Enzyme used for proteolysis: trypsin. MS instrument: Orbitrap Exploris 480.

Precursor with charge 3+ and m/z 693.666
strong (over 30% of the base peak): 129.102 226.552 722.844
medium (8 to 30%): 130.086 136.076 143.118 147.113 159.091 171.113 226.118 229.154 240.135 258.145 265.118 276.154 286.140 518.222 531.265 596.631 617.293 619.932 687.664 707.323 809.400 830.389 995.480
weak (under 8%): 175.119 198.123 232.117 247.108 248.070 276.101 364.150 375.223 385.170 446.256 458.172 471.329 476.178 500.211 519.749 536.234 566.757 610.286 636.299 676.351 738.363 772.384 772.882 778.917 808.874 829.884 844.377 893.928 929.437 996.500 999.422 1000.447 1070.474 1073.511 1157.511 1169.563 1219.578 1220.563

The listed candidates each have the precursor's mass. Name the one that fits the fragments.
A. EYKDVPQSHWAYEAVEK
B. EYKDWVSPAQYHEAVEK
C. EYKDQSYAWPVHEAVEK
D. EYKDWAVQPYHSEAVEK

A, that is, EYKDVPQSHWAYEAVEK. Matched b and y ion counts: 14 for A, 8 for B, 8 for C and 8 for D.

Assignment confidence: 0.99
Explained peaks: y1 147.113, y2 276.154, y3 375.223, y4 446.256, y6 738.363, y7 809.400, y8 995.480, y10 1219.578, y10++ 610.286, y12++ 722.844, y13++ 772.384, y14++ 829.884, y15++ 893.928, b4 536.234, y1-H2O 129.102, y1-NH3 130.086, y2-H2O 258.145, b4-H2O 518.222, b5-H2O 617.293, b8-H2O 929.437, b14-NH3++ 844.377, a2 265.118, parent-H2O+++ 687.664, AV-CO internal 143.118, AV internal 171.113, PQ-CO internal 198.123, PQ internal 226.118, AYE internal 364.150, PQSHWA internal 707.323, immonium Y 136.076, immonium W 159.091, y13++ isotope 772.882, y14++ isotope 830.389